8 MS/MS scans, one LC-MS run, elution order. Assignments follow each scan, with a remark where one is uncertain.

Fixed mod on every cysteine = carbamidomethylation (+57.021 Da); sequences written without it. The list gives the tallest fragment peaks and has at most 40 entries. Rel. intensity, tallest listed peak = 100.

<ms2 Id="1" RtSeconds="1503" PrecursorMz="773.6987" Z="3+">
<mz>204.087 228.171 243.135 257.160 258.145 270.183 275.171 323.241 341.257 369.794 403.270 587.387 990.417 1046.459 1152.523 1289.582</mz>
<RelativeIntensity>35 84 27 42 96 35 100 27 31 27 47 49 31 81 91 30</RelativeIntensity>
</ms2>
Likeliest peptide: no peptide assigned

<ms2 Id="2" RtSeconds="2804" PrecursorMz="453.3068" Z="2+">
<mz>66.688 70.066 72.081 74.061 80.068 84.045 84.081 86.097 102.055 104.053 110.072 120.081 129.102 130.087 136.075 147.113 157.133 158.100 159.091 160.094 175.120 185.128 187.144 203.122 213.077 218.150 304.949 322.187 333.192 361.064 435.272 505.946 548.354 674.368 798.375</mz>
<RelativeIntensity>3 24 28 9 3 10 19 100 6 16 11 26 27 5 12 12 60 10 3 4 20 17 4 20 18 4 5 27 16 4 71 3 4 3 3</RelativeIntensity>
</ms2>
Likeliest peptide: no peptide assigned

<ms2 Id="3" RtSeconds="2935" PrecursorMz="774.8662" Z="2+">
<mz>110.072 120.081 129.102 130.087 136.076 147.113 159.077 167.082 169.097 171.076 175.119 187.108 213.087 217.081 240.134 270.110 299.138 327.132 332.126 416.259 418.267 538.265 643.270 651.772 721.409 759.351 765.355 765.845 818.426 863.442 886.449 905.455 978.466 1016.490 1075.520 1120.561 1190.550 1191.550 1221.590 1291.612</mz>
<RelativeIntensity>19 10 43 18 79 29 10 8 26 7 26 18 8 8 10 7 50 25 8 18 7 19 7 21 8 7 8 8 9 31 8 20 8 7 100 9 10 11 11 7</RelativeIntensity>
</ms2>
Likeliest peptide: VSATDPDSCSIGALR (high, 90%)
Formula: C62H105N19O25S; Calculated mass: 1547.7250 Da; Explained intensity: 37%
Ion assignments:
- y(1), 175.12
- y(4), 416.26
- y(8), 863.44
- y(9), 978.47
- y(10), 1075.52
- y(10)++, 538.27
- y(11), 1190.55
- b(2), 187.11
- b(2)-H2O, 169.10
- b(3)-H2O, 240.13
- y(11) M+1, 1191.55

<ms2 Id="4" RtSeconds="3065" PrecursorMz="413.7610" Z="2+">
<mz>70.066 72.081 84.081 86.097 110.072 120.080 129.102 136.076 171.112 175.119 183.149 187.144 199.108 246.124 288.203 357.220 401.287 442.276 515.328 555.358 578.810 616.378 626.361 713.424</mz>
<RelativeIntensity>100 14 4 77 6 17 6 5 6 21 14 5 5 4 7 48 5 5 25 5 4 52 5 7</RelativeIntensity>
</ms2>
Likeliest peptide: LPTNLLR (low, 45%); else IPTNLLR (low, 45%)
Mass alone cannot separate the I and L versions.
Ion assignments (top candidate):
- y(1), 175.12
- y(2), 288.20
- y(3), 401.29
- y(4), 515.33
- y(5), 616.38
- y(6), 713.42
- y(6)++, 357.22
- a(2), 183.15
- internal PT-CO, 171.11
- internal PT, 199.11
- imm. P, 70.07
- imm. L/I, 86.10

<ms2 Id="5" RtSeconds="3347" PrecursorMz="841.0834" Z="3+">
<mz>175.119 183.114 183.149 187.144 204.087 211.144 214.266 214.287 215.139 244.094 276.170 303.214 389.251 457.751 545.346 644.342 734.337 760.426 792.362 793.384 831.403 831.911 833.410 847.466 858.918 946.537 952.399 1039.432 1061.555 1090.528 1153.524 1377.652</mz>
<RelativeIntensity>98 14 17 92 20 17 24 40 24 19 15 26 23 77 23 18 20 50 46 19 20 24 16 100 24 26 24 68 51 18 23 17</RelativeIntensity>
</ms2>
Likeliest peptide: unassigned

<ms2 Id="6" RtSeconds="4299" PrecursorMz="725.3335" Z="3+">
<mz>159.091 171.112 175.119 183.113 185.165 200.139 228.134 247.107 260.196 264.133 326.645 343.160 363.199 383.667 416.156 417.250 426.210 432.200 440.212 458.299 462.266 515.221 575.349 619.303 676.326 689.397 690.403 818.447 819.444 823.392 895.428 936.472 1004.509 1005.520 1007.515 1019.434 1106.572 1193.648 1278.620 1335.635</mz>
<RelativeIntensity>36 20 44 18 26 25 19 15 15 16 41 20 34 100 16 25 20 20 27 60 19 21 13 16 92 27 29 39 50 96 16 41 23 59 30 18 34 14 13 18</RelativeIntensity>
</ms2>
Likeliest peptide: QYNWKDSNMALFGSDLER (high, 90%)
Formula: C95H140N26O31S; Calculated mass: 2172.9899 Da; Explained intensity: 31%
Ion assignments:
- y(1), 175.12
- y(3), 417.25
- y(5), 619.30
- y(6), 676.33
- y(7), 823.39
- y(8), 936.47
- y(9), 1007.52
- a(2), 264.13
- imm. W, 159.09
Likely also present: LGGDTWENLVTSR, charge 2, m/z 724.37; its peaks: b(2) 171.11, b(3) 228.13, b(4) 343.16, y(3) 363.20, y(4) 462.27, y(5) 575.35, y(6) 689.40, y(8) 1004.51

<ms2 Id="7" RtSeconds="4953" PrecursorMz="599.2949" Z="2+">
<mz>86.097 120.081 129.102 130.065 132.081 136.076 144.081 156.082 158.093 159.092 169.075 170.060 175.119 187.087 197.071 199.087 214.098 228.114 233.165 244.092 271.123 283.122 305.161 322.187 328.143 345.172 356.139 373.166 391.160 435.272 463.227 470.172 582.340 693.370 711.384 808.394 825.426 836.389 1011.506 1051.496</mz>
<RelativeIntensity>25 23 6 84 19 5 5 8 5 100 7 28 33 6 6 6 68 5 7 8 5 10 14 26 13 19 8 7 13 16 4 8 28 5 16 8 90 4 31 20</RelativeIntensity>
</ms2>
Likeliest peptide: not identified

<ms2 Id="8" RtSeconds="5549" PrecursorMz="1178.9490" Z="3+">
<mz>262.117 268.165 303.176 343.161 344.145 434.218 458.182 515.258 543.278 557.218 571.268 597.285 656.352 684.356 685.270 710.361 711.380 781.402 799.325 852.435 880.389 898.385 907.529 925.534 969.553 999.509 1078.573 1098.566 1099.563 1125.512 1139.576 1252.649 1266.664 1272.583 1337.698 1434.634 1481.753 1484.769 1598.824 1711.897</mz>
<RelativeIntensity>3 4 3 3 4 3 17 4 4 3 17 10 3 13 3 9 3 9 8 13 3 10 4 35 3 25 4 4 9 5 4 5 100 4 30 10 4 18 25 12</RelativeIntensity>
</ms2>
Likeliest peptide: not identified
A peptide near this m/z would explain some peaks: NIDDLIKIPDGTGEQNVLNFAPAVFAALYMQR, charge 3, m/z 1178.62; its peaks: y(2) 303.18, b(3) 343.16, y(3) 434.22, b(5) 571.27, y(4) 597.29, b(6) 684.36, y(5) 710.36, y(6) 781.40, y(7) 852.44, b(8) 925.53, y(8) 999.51, y(11) 1266.66, y(12) 1337.70, b(14) 1481.75, y(13) 1484.77, y(14) 1598.82, y(15) 1711.90

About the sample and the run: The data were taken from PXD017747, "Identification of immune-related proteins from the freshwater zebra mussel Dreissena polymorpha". The sample was taken from Dreissena polymorpha. The study looks for immune proteins of the zebra mussel Dreissena polymorpha by exposing pooled hemolymph ex vivo for 4 h to the protozoan Cryptosporidium parvum or to RNA poly I:C (a virus mimic), against unexposed controls. Hemocytes and plasma were analysed separately by label-free shotgun proteomics, with five replicates per condition and compartment. Peptides were produced with trypsin as the protease. Acquisition was done on Q Exactive HF.